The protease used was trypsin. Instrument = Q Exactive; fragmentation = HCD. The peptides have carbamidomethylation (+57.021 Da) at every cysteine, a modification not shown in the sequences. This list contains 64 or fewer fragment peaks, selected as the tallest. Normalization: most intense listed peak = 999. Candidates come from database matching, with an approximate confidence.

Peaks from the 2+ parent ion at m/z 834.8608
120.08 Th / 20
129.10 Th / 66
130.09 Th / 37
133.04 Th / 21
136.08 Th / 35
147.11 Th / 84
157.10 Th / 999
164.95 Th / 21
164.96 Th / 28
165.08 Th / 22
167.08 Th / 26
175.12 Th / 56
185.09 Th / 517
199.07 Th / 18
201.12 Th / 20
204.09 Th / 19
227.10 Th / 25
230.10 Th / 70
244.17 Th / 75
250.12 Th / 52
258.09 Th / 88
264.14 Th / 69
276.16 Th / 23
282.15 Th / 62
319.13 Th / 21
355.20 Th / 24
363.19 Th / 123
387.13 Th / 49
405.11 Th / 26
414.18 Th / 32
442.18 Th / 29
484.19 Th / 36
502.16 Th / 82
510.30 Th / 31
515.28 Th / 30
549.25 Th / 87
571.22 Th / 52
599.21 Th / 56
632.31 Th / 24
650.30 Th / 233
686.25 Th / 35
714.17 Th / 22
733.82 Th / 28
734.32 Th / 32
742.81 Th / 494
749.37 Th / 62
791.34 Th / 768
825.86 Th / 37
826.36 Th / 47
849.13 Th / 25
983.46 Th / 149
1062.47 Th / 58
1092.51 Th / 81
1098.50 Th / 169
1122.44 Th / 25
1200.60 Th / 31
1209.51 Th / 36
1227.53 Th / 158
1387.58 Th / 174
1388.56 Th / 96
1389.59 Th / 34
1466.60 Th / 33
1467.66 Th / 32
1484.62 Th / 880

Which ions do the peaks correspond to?
120.08 -> imm F, 129.10 -> y1-H2O, 130.09 -> y1-NH3, 133.04 -> imm C(cam), 147.11 -> y1, 157.10 -> a2, 167.08 -> b2-H2O, 185.09 -> b2, 201.12 -> int VT, 230.10 -> int PC-CO, 258.09 -> int PC, 264.14 -> b3-H2O, 276.16 -> y2, 282.15 -> b3, 363.19 -> y3, 387.13 -> int PCE, 405.11 -> int CED, 414.18 -> a4, 442.18 -> b4, 484.19 -> int PPCE, 502.16 -> int PCED, 549.25 -> y5, 571.22 -> b5, 599.21 -> int PPCED, 650.30 -> y6, 686.25 -> b6, 733.82 -> y13-H2O(2+), 734.32 -> y13-H2O(2+) 13C, 742.81 -> y13(2+), 749.37 -> y7, 791.34 -> y14(2+), 983.46 -> y9, 1098.50 -> y10, 1227.53 -> y11, 1387.58 -> y12, 1466.60 -> y13-H2O, 1484.62 -> y13

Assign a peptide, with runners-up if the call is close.
SPPCEDFSVTGESEK
Posterior probability: 99%

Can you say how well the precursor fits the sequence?
Compared with the calculated m/z (834.8565), the error amounts to +5.1 ppm.

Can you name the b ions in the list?
b2, b3, b4, b5 and b6.

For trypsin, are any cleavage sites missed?
It has none.